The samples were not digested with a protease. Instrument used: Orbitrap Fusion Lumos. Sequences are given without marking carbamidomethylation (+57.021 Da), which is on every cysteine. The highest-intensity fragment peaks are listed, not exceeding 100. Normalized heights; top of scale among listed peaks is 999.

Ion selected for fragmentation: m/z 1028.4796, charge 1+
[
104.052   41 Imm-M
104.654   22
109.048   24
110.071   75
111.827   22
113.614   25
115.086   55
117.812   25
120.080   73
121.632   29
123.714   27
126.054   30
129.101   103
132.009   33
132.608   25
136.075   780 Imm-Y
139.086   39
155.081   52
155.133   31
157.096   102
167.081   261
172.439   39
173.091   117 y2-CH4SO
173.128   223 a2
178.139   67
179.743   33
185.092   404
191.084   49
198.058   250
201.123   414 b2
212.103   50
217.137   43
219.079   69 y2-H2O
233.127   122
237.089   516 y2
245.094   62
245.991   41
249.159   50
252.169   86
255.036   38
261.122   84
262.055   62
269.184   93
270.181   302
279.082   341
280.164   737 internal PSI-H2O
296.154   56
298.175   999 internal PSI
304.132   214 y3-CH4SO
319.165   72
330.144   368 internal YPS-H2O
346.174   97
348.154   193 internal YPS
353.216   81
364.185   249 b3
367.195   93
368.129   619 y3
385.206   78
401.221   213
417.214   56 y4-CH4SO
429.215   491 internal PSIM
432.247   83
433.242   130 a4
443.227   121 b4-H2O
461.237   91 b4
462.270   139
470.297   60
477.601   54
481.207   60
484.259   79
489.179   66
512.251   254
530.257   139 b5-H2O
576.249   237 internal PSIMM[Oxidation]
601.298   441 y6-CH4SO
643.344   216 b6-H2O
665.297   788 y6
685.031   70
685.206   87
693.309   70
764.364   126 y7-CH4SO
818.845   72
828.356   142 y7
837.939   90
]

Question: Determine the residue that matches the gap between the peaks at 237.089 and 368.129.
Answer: Observed 131.040, residue mass 131.040, matched to methionine (M).

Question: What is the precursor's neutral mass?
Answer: 1027.472 Da. Working: subtract the proton mass 1.00728 from the m/z, then multiply by 1.

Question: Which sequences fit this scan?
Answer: {"SLYPSIMM[Oxidation]A": "99%"}

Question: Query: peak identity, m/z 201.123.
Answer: The signal at m/z 201.123 corresponds to b2, namely the first 2 residues (SL), charge 1+.

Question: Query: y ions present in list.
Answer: y2, y3, y6 and y7.